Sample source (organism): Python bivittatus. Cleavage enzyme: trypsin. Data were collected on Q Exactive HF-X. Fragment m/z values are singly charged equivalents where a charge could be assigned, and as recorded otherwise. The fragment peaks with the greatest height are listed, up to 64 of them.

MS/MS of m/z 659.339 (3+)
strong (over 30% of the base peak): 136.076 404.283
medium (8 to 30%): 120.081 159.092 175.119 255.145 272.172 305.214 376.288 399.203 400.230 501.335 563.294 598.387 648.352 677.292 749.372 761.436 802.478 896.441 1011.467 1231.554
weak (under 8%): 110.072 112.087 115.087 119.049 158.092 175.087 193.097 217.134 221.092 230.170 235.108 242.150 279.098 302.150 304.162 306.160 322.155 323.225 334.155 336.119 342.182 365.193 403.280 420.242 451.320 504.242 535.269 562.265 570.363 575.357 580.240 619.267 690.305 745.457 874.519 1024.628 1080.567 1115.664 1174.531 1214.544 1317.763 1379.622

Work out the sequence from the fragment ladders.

Since the precursor at m/z 659.339 has charge 3+, its neutral mass is 1974.995 Da.

Starting from water plus a proton (19.018), the y series reads from the C-terminus:
y1 175.119: +156.101 = R
y2 272.172: +97.053 = P
y3 400.230: +128.058 = Q
y4 563.294: +163.064 = Y
y5 749.372: +186.078 = W
y6 896.441: +147.069 = F
y7 1011.467: +115.026 = D
y8 1174.531: +163.064 = Y
y9 1231.554: +57.023 = G
Last y -> MH+ (whole peptide): 744.45 = a stretch that the mass alone does not identify

b series, N-terminal end first, starting from the mass of a proton (1.007):
b1 404.283: +403.276 = V with the terminal +304.21
b2 501.335: +97.052 = P
b3 598.387: +97.052 = P
b4 745.457: +147.070 = F
b5 802.478: +57.021 = G
b7 1080.567: +278.089 = possibly D + Y, or F + M, or M + M(+15.99)

Matched peptide: [TMTpro]-VPPFGYDFWYQPR. Calculated mass: 1974.995 Da.

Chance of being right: 99%
Peak labels: immonium R-NH3 (112.09), immonium F (120.08), immonium Y (136.08), y1-NH3 (158.09), immonium W (159.09), y1 (175.12), internal GY-CO (193.10), internal GY (221.09), y2-NH3 (255.15), y2 (272.17), internal YD (279.10), internal PFG (302.15), intact tag (305.21), internal FW-CO (306.16), internal FW (334.16), internal GYD (336.12), internal PPF (342.18), a1 (376.29), internal PPFG (399.20), y3 (400.23), b1 (404.28), b2 (501.34), internal PPFGY (562.27), y4 (563.29), internal PFGYD (580.24), b3 (598.39), internal PPFGYD (677.29), b4 (745.46), y5 (749.37), b5 (802.48), y6 (896.44), y7 (1011.47), b7 (1080.57), y8 (1174.53), y9 (1231.55)